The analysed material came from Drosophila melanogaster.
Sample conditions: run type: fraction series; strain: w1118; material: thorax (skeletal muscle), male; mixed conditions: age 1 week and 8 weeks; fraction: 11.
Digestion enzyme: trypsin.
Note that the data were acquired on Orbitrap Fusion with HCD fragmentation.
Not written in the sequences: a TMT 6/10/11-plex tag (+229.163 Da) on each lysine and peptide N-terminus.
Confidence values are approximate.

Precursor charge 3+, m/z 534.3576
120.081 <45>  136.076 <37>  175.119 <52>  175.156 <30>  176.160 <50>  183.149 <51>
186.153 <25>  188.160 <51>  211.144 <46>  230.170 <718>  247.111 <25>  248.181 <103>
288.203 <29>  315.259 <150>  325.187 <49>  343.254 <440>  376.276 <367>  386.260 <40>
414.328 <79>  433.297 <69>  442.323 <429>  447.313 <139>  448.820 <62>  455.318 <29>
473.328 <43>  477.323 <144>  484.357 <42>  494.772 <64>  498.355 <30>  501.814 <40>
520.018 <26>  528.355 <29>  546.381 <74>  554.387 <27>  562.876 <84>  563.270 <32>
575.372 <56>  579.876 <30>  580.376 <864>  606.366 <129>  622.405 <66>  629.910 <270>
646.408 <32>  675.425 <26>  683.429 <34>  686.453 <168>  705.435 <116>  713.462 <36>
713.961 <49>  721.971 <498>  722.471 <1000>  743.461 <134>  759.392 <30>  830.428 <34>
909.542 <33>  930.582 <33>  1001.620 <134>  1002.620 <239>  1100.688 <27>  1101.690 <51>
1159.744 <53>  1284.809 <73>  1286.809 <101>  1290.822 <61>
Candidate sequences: {"LVPKVETK": "99%"}
Modifications: only the fixed ones | Molecular formula: C66[13C]12H136N13[15N]3O18 | Monoisotopic mass: 1600.0532 Da | Mass error: -1.4 ppm | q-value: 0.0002 | Protein match: Titin (sls, Q9I7U4)
Peak labels:
- y1, 376.276
- y2, 477.323
- y3, 606.366
- y4, 705.435
- y6, 1159.744
- y6^2, 580.376
- y7^2, 629.910
- b1, 343.254
- b2, 442.323
- b4^2, 448.820
- b5^2, 498.355
- b6^2, 562.876
- a1, 315.259
- a2, 414.328
- prec-18^3, 528.355
- internal VPK, 554.387
- internal PKVE, 683.429
- intact tag, 230.170